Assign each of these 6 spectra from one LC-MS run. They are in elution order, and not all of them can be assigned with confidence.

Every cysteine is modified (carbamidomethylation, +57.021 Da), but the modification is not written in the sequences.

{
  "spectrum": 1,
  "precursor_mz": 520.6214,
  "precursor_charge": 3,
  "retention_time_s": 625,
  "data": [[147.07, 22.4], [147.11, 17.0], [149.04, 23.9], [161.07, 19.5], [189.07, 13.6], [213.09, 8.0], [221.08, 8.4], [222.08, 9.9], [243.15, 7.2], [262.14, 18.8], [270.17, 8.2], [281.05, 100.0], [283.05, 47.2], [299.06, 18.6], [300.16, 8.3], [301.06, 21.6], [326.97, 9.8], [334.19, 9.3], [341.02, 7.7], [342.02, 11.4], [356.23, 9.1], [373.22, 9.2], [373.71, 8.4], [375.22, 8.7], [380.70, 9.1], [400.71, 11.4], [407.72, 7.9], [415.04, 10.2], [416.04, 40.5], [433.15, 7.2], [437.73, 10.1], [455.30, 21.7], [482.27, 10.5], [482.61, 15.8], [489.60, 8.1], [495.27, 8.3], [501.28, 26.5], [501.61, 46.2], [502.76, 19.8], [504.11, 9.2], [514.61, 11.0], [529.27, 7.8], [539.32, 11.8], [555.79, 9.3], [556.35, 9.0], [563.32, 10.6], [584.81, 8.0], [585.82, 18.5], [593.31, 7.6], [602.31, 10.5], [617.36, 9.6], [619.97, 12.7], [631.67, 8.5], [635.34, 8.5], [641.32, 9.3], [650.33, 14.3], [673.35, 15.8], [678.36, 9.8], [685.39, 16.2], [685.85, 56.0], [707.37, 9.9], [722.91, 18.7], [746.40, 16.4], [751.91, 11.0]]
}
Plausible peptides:
1. KLNVTEQEK[+114.0429]IDK isolated at M+1 (0.99)
Mods: a diglycine remnant of ubiquitin on K9
Molecular formula: C66H115N19O24
Bonds covered: 9 of 11
Protein: Alpha-enolase (ENO1, P06733)
Peaks accounted for: 147.11 -> y1, 262.14 -> y2, 334.19 -> b6-H2O²⁺, 356.23 -> b3, 373.71 -> y5²⁺, 375.22 -> y3, 437.73 -> y6²⁺, 455.30 -> b4, 514.61 -> precursor-NH3³⁺, 539.32 -> b5-NH3, 556.35 -> b5, 593.31 -> y9-H2O²⁺, 602.31 -> y9²⁺, 617.36 -> y4, 650.33 -> y10-H2O²⁺, 685.39 -> b6, 746.40 -> y5

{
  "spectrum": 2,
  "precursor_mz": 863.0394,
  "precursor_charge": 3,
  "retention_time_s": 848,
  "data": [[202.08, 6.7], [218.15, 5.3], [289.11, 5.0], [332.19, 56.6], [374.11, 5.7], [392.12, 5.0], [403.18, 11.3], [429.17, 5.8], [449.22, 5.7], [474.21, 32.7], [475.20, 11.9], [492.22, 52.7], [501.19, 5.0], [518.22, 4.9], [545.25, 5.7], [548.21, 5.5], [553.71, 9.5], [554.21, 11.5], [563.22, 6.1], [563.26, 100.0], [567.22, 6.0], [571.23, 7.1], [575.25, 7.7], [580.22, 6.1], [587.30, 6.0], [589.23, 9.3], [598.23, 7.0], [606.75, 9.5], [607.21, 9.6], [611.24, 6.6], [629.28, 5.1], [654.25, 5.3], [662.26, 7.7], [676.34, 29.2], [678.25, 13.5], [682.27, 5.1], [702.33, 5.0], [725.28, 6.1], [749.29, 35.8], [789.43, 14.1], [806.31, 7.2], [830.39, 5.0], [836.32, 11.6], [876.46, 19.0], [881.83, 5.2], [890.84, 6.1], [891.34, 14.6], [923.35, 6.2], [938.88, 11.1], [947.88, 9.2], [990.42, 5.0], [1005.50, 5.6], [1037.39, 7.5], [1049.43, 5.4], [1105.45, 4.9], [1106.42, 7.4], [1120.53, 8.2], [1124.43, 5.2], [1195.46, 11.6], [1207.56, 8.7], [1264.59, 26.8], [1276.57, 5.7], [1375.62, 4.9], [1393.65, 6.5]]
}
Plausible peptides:
1. MNGDQNSDVYAQEKQDFVQHFS (0.60)
2. another sequence or form (0.40)
Peaks accounted for: 990.42 -> y8-NH3, 1106.42 -> b10-H2O, 1124.43 -> b10, 1195.46 -> b11, 1264.59 -> y10, 1375.62 -> y11-NH3

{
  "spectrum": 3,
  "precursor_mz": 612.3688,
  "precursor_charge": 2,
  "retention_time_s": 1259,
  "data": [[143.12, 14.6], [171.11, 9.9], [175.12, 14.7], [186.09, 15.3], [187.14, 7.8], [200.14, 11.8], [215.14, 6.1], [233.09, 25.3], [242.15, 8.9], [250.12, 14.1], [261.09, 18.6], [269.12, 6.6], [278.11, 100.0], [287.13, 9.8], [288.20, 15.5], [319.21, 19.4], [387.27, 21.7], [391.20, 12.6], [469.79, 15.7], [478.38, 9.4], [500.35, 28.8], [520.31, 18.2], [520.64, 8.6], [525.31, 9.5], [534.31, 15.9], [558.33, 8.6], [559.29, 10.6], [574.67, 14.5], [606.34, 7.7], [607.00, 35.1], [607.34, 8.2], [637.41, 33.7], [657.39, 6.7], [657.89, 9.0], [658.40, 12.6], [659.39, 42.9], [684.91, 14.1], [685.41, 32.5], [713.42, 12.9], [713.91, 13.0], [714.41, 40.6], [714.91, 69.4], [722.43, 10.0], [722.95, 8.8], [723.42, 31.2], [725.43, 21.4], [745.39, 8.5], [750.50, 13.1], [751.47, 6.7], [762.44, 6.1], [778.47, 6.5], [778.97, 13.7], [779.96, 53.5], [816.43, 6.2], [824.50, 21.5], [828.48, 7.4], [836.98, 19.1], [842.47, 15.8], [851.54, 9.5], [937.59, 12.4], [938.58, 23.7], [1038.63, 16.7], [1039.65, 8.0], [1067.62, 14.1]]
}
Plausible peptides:
1. GQTLVVQFTVK[+4.0251] (0.45)
2. another sequence or form (0.55)
Peaks accounted for: 186.09 -> b2, 824.50 -> y7, 937.59 -> y8, 1038.63 -> y9

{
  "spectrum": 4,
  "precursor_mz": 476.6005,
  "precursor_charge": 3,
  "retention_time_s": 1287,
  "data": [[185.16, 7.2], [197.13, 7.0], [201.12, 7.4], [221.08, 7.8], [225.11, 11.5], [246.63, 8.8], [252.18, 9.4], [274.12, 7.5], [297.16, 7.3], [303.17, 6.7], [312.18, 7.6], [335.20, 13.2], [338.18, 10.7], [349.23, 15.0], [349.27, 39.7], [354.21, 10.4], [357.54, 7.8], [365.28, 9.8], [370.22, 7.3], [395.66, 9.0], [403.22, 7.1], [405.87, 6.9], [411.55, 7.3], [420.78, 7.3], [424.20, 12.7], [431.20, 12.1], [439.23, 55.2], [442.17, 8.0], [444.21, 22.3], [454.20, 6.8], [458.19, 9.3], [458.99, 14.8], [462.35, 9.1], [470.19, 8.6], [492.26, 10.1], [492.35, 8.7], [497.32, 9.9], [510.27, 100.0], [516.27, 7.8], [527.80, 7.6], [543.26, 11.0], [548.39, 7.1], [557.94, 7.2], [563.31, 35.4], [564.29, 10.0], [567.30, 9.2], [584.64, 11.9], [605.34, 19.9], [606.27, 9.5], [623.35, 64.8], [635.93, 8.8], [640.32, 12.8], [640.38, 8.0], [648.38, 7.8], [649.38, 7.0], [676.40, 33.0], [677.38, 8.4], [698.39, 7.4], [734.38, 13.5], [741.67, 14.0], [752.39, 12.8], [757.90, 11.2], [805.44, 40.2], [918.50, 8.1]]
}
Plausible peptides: no reliable match

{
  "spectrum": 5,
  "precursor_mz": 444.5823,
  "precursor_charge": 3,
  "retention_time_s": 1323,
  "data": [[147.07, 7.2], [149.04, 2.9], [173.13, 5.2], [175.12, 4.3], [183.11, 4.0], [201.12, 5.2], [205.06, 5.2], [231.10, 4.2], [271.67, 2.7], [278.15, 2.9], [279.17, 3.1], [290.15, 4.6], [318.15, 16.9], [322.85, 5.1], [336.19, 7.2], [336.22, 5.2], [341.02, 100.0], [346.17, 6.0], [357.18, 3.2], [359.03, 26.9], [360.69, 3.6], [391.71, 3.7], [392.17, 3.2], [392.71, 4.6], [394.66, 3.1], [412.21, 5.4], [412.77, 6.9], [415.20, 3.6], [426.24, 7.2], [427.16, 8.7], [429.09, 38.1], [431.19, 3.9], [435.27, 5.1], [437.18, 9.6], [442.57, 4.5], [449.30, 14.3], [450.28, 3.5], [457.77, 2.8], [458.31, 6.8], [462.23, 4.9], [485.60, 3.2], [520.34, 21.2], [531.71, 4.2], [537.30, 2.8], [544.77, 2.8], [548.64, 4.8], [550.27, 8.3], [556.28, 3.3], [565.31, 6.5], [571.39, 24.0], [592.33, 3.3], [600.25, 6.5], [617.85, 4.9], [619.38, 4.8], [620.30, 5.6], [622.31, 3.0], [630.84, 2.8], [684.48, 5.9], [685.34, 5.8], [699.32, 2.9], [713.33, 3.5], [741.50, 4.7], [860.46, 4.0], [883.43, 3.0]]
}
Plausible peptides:
1. LYCIYVAIGQK[+4.0251] (0.70)
2. another sequence or form (0.30)
Peaks accounted for: 336.22 -> y3, 437.18 -> b3, 449.30 -> y4, 520.34 -> y5, 550.27 -> b4, 685.34 -> a5, 713.33 -> b5, 883.43 -> b7

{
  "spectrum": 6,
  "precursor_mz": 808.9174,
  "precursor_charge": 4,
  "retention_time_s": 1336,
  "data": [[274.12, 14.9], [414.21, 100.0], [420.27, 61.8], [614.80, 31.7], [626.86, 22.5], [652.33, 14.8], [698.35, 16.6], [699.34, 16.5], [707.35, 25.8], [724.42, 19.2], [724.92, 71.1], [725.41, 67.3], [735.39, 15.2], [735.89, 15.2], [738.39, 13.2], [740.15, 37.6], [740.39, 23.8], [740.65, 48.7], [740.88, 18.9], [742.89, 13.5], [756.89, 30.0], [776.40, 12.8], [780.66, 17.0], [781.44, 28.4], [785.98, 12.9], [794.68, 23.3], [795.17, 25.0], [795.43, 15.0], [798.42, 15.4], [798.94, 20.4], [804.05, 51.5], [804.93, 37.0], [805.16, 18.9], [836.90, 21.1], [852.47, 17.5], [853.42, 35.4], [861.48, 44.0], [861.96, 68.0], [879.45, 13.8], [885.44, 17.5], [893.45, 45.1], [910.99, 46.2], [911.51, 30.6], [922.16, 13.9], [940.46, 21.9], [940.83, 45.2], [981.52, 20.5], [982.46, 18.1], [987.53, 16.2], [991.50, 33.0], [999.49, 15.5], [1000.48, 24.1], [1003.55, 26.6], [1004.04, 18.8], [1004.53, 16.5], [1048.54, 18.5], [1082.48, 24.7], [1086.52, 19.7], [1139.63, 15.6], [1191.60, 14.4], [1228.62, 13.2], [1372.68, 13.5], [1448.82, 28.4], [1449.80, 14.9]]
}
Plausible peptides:
1. GLFYFLGSIVNFSQDPDVHLKYIQAACK isolated at M+2 (0.60)
2. another sequence or form (0.40)
Peaks accounted for: 798.42 -> b7, 853.42 -> y7, 893.45 -> y15²⁺, 981.52 -> y8

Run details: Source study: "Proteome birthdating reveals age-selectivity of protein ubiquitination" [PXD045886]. The sample originates from Homo sapiens. Cell lysis in urea, trypsin or Lys-C digestion (S-Trap), optional Ke-GG antibody enrichment of ubiquitin remnant peptides or high-pH StageTip fractionation; nanoLC C18 120 min gradient on Orbitrap Fusion Lumos, DDA with 500K MS1 for NeuCode quantification. The sample: treatment: vehicle (DMSO). Cleaved with trypsin. For these measurements the instrument was Orbitrap Fusion Lumos and fragmentation was done by HCD.